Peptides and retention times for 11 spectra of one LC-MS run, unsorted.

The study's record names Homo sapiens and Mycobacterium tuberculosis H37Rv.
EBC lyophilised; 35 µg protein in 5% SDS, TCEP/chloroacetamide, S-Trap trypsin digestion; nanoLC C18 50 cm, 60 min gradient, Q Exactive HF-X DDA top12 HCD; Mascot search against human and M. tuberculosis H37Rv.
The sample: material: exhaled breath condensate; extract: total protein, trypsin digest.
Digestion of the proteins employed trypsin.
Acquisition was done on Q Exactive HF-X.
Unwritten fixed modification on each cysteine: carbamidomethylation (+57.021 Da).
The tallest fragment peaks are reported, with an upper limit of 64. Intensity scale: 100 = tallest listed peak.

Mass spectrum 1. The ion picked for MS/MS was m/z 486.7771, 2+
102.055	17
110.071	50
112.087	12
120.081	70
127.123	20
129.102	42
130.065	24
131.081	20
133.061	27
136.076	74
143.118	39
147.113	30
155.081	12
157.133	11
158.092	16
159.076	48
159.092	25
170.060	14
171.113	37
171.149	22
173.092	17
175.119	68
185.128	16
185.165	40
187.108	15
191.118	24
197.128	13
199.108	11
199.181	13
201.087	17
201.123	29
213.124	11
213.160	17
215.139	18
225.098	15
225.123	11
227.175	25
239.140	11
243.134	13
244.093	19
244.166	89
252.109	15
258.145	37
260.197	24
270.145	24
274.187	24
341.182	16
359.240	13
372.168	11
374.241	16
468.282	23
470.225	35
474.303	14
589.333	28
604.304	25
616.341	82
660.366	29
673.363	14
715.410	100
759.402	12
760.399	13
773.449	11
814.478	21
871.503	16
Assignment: TGVVEQLAR
Posterior probability: 0.99
Fragment ions:
175.12: y1
359.24: y3
616.34: y5
715.41: y6
814.48: y7
871.50: y8
159.08: b2
258.15: b3
158.09: y1-NH3
131.08: a2
102.06: imm. E
112.09: imm. R-NH3
Eluted at 26.6 min

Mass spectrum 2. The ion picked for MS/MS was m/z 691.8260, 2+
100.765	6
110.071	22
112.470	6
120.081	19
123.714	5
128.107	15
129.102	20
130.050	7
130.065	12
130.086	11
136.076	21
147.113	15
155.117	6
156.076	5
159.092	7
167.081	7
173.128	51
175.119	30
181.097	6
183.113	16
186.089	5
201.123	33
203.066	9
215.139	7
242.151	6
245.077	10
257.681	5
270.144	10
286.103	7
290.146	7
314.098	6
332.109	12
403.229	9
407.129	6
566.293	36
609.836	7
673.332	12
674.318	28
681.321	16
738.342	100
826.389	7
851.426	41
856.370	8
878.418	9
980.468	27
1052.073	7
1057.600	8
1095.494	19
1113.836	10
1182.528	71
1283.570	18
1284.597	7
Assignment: VTSDELGDYIDR
Posterior probability: 0.99
Fragment ions:
175.12: y1
290.15: y2
403.23: y3
566.29: y4
681.32: y5
738.34: y6
851.43: y7
980.47: y8
1095.49: y9
1182.53: y10
1283.57: y11
201.12: b2
183.11: b2-H2O
270.14: b3-H2O
173.13: a2
203.07: SD internal
245.08: DE internal
314.10: SDE-H2O internal
332.11: SDE internal
136.08: imm. Y
Eluted at 40.4 min

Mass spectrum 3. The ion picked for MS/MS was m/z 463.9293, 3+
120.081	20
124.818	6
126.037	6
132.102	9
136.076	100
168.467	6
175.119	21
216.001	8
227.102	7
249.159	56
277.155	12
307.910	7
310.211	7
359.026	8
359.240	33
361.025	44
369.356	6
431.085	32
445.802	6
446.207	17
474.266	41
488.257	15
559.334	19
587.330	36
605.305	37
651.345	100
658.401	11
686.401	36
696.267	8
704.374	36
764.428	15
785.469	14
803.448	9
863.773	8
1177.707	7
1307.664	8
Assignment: RPAYVVVMDALR
Posterior probability: 0.99
Fragment ions:
175.12: y1
359.24: y3
474.27: y4
605.31: y5
704.37: y6
803.45: y7
488.26: b4
587.33: b5
686.40: b6
785.47: b7
559.33: a5
658.40: a6
136.08: imm. Y
Eluted at 50.1 min

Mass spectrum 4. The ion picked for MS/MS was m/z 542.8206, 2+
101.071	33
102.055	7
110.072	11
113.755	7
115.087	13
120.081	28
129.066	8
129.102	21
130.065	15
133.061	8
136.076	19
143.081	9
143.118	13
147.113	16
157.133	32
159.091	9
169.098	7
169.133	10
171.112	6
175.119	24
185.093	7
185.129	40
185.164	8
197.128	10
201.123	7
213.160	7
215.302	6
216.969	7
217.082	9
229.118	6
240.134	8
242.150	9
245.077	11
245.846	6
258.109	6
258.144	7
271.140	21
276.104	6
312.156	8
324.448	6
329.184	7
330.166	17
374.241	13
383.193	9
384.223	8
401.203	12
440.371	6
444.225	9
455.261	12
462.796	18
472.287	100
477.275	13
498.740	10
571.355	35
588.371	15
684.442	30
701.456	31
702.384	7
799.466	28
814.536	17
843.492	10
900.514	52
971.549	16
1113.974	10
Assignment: IATDLVPVTR
Posterior probability: 0.99
Fragment ions:
175.12: y1
472.29: y4
571.36: y5
684.44: y6
799.47: y7
900.51: y8
971.55: y9
185.13: b2
401.20: b4
455.26: y4-NH3
477.28: y9-H2O++
383.19: b4-H2O
157.13: a2
169.13: VP-CO internal
185.16: LV-CO internal
197.13: VP internal
201.12: VT internal
213.16: LV internal
217.08: TD internal
229.12: DL internal
312.16: TDL-H2O internal
330.17: TDL internal
Eluted at 37.9 min

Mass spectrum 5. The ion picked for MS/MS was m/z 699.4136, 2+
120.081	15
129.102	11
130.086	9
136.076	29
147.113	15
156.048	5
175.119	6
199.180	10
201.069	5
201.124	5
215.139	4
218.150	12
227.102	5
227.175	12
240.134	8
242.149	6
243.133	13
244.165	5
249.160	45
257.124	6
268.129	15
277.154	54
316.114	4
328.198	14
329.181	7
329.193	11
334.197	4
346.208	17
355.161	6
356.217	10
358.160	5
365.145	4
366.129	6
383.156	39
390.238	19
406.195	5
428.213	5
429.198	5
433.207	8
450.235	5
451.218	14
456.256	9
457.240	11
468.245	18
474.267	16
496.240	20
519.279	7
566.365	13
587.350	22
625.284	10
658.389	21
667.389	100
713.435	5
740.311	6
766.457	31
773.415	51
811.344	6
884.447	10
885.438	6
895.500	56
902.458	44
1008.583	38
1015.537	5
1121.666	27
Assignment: YLLLEVPQLPGR
Posterior probability: 0.99
Fragment ions:
175.12: y1
329.19: y3
667.39: y6
334.20: y6++
766.46: y7
895.50: y8
1008.58: y9
1121.67: y10
277.15: b2
390.24: b3
249.16: a2
199.18: LL-CO internal
215.14: LE-CO internal
227.18: LL internal
242.15: QL internal
243.13: LE internal
356.22: LLE internal
136.08: imm. Y
Eluted at 64.7 min

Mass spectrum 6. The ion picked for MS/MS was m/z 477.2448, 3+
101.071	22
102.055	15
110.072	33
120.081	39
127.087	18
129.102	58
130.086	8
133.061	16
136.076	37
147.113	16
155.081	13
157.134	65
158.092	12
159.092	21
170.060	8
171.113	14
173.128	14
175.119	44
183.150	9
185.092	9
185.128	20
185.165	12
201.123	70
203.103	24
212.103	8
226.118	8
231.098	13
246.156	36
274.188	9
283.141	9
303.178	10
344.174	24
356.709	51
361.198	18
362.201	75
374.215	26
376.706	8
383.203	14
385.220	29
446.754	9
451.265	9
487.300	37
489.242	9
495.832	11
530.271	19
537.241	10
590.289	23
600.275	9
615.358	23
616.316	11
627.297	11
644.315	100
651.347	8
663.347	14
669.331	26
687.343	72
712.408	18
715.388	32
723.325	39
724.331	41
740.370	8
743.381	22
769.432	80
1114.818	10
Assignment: RPEFNVPTQDAR
Posterior probability: 0.99
Fragment ions:
175.12: y1
246.16: y2
489.24: y4
590.29: y5
687.34: y6
344.17: y6++
383.20: b3
530.27: b4
644.32: b5
743.38: b6
158.09: y1-NH3
669.33: y6-H2O
616.32: a5
715.39: a6
101.07: imm. Q
102.06: imm. E
120.08: imm. F
Likely also present: ALGPQLAQR [z=2] - b2 185.13, y2 303.18, y3 374.22, y4 487.30, y5 615.36, y6 712.41, y7 769.43
Eluted at 23.9 min

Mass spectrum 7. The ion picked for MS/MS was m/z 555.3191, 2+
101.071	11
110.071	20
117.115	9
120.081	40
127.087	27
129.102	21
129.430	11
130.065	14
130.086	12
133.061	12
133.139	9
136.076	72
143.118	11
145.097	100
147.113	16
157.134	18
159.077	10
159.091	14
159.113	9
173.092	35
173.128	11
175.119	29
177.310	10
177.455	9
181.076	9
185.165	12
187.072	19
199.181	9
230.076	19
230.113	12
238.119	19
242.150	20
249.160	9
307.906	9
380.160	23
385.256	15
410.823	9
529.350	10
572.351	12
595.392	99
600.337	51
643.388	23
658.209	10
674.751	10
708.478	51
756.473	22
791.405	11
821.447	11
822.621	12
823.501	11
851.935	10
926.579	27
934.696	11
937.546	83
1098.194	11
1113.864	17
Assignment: TAGGDLPLPLR
Posterior probability: 0.99
Fragment ions:
175.12: y1
385.26: y3
595.39: y5
708.48: y6
823.50: y7
937.55: y9
173.09: b2
230.11: b3
145.10: a2
230.08: GGD internal
Likely also present: IAGILAVQAVR [z=2] - b3 242.15, y5 572.35, y6 643.39, y7 756.47, y9 926.58
Eluted at 46.9 min

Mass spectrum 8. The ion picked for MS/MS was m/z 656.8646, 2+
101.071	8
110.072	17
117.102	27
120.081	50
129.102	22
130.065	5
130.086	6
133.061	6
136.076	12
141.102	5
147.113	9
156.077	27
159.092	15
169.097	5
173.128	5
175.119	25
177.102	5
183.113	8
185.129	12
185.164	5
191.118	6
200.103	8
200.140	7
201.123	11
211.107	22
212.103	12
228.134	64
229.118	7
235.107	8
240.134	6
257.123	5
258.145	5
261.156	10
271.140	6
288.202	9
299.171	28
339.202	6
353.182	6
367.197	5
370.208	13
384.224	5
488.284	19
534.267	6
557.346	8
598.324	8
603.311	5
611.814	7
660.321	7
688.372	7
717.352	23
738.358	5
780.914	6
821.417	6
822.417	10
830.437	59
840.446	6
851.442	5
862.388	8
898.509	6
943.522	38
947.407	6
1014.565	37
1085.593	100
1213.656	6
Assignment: VQAAIINDLAER
Posterior probability: 0.99
Fragment ions:
175.12: y1
488.28: y4
603.31: y5
717.35: y6
830.44: y7
943.52: y8
1014.57: y9
1085.59: y10
1213.66: y11
228.13: b2
299.17: b3
370.21: b4
598.32: y11-H2O++
211.11: b2-NH3
353.18: b4-NH3
200.14: a2
185.13: AI internal
200.10: QA internal
201.12: DL-CO internal
229.12: DL internal
271.14: QAA internal
384.22: QAAI internal
101.07: imm. Q
Eluted at 44.0 min

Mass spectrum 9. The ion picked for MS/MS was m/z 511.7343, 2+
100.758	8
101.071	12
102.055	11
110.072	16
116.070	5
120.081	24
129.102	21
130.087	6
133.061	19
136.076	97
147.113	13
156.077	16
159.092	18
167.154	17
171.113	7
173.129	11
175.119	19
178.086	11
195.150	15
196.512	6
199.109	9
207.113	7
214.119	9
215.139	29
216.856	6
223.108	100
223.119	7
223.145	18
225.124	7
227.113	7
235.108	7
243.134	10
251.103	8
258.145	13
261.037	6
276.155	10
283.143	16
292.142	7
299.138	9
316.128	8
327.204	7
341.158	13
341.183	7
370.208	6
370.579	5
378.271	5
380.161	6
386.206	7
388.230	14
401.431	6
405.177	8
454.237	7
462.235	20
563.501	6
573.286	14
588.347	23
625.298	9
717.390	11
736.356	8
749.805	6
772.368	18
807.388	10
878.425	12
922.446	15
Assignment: SYFYWEK
Posterior probability: 0.98
Fragment ions:
147.11: y1
276.16: y2
462.24: y3
625.30: y4
772.37: y5
251.10: b2
129.10: y1-H2O
130.09: y1-NH3
258.15: y2-H2O
380.16: b3-H2O
223.11: a2
102.06: imm. E
120.08: imm. F
136.08: imm. Y
159.09: imm. W
Eluted at 44.4 min

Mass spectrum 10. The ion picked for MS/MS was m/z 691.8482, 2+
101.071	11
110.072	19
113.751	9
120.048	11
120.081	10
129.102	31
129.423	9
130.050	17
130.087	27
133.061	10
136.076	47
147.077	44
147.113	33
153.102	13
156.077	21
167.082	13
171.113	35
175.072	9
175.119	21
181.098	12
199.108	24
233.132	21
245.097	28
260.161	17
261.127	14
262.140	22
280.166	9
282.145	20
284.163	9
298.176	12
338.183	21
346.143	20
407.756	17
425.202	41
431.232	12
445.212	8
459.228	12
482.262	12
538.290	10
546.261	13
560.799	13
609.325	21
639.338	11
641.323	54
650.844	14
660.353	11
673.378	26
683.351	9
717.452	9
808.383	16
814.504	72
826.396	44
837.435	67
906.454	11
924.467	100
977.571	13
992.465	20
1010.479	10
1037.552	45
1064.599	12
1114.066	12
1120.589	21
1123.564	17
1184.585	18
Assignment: TPM(+15.99)ISPTTIYDK
Posterior probability: 0.99
Fragment ions:
147.11: y1
262.14: y2
425.20: y3
538.29: y4
639.34: y5
837.44: y7
924.47: y8
1037.55: y9
1184.59: y10
641.32: y11++
199.11: b2
346.14: b3
459.23: b4
546.26: b5
129.10: y1-H2O
130.09: y1-NH3
906.45: y8-H2O
1120.59: y10-CH4SO
609.33: y11-CH4SO++
181.10: b2-H2O
282.15: b3-CH4SO
482.26: b5-CH4SO
171.11: a2
431.23: a4
233.13: M(+15.99)I-CO internal
245.10: PM(+15.99) internal
261.13: M(+15.99)I internal
280.17: ISP-H2O internal
298.18: ISP internal
445.21: PM(+15.99)IS internal
136.08: imm. Y
Eluted at 37.3 min

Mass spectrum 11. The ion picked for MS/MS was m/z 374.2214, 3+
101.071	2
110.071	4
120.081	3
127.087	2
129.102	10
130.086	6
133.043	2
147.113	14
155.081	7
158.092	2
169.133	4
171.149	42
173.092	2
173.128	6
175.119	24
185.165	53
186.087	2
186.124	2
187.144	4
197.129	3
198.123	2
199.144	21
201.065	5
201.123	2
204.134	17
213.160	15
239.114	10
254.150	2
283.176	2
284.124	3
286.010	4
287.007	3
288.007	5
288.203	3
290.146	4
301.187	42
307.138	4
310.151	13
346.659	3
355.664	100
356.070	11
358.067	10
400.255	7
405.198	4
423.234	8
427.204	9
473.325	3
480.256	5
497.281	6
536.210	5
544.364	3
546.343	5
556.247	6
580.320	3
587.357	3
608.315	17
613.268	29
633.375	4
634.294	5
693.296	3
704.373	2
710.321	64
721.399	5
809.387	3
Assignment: THAIGQIVPGK
Posterior probability: 0.99
Fragment ions:
147.11: y1
204.13: y2
301.19: y3
400.26: y4
239.11: b2
310.15: b3
423.23: b4
480.26: b5
608.32: b6
721.40: b7
129.10: y1-H2O
130.09: y1-NH3
186.12: y2-H2O
283.18: y3-H2O
704.37: b7-NH3
580.32: a6
254.15: VPG internal
101.07: imm. Q
110.07: imm. H
Likely also present: LVVVPGEHDR [z=3] - y1 175.12, b2 213.16, y2 290.15, y3 427.20, y4 556.25, y5 613.27, y6 710.32, y7 809.39
Eluted at 21.4 min